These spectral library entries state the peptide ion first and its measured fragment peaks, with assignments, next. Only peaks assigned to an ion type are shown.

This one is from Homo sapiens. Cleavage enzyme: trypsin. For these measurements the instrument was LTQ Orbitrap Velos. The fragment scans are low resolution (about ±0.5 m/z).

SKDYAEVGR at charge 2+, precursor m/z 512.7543
1) (215.95 : 18) (b2)
2) (313.22 : 9) (b3-H2O or y3-H2O)
3) (331.10 : 32) (y3 or b3)
4) (460.40 : 27) (y4 or y8-H2O++)
5) (494.13 : 62) (b4)
6) (503.72 : 35) (precursor-H2O++)
7) (531.28 : 34) (y5)
8) (532.23 : 5) (y5 13C)
9) (565.31 : 13) (b5)
10) (694.36 : 62) (y6)
11) (695.35 : 23) (y6 13C)
12) (793.37 : 14) (b7)
13) (809.34 : 100) (y7)
14) (810.33 : 64) (y7 13C)
Est. probability: 99%